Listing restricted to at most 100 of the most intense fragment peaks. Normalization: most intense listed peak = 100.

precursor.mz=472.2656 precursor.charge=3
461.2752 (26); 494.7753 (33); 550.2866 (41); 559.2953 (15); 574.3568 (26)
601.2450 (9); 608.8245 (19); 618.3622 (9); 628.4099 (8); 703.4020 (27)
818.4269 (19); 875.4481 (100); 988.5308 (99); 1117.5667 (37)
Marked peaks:
461.28,y4
494.78,y9++
550.29,y10-H2O++
559.30,y10++
574.36,y5
608.82,y11++
703.40,y6
818.43,y7
875.45,y8
988.53,y9
1117.57,y10
Assignment: VVVELGDEIDAKK - 0.99
Modified residues: none
Chemical formula: C62H107N15O22
Mass error: +2.4 ppm
Explained intensity: 94%
Backbone bonds with an ion: 8 of 12
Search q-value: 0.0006
Residues the ladder does not order: D10-K13

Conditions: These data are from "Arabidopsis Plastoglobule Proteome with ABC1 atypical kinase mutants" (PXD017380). Material from Arabidopsis thaliana was analysed. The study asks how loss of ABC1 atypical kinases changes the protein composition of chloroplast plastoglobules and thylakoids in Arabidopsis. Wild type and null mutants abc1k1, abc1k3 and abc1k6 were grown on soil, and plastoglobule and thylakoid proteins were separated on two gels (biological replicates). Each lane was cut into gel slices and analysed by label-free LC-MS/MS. The sample: strain: Col-0; time: 2.5 weeks growth; medium: soil, 16 hour photoperiod. The protease used was trypsin. Instrument for these spectra: Q Exactive.